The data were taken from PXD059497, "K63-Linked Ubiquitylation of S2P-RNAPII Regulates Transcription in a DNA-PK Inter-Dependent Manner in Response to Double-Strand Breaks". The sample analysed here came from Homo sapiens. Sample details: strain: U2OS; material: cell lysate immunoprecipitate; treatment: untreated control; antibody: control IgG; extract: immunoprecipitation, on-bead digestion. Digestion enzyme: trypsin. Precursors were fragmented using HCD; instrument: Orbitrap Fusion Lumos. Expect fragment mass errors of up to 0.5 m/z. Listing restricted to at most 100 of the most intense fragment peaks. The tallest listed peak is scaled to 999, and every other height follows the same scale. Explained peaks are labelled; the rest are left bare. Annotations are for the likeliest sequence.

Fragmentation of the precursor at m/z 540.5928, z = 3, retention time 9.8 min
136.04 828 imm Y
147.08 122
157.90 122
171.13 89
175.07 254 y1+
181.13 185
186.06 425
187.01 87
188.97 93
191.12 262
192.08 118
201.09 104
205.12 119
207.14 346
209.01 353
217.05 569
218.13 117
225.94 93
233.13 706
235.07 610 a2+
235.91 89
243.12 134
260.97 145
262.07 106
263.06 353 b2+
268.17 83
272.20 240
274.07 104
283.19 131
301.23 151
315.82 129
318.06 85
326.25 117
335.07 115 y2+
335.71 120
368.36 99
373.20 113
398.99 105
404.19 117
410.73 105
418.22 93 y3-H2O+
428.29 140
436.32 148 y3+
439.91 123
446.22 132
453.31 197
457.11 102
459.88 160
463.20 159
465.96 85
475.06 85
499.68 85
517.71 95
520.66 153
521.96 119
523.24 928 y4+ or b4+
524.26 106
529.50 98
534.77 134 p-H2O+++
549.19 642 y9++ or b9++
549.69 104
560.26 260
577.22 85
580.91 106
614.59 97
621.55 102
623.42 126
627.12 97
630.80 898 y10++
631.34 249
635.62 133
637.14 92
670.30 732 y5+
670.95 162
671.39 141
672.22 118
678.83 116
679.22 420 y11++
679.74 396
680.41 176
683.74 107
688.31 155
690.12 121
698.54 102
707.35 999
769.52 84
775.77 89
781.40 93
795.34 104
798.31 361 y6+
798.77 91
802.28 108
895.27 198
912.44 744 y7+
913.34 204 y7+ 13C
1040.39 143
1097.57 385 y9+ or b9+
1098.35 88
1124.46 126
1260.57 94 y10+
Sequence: FDPYGKNKFSTC(+57.02)R
Probability: 0.99
Mods: carbamidomethylation on C12
Monoisotopic mass: 1618.7562 Da
Precursor mass error: +0.2 ppm
Bond coverage: 8 of 12
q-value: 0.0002
Source protein: Cysteine-rich PDZ-binding protein (CRIPT, Q9P021)
Neutral mass: 1618.757 Da
Residues whose order the peaks leave open: F1-D2, Y4-K6, F9-S10